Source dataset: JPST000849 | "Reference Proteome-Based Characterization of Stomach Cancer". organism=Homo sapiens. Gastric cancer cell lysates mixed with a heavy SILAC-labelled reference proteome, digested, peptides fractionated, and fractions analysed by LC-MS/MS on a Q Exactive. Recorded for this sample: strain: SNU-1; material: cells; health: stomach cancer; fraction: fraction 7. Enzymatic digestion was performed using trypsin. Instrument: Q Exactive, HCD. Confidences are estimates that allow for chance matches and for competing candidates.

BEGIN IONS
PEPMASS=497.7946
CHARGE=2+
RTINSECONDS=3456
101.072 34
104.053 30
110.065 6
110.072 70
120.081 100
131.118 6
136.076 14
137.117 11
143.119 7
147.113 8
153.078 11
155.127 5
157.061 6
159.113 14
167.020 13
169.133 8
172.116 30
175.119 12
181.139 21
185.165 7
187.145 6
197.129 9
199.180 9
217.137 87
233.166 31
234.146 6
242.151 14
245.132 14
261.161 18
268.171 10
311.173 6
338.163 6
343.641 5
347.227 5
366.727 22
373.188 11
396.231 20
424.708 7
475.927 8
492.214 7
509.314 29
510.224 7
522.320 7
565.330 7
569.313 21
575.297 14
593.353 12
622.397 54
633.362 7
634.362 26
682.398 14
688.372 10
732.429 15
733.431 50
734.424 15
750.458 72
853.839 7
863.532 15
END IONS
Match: MLQLIQSR[Label:13C(6)] (confidence 99%)
Chemical formula: C36[13C]6H77N13O12S
Calculated mass: 993.5737 Da
Error: +1.0 ppm
Share of listed intensity explained: 41%
Species: Homo sapiens
Measured neutral mass: 993.575 Da
Ion assignments:
mz,ion
217.137,a2
750.458,y6
622.397,y5
733.431,y6-NH3
101.072,imm. Q
104.053,imm. M
509.314,y4
366.727,y6-H2O^2+
181.139,y1
396.231,y3
245.132,b2
373.188,b3
268.171,y2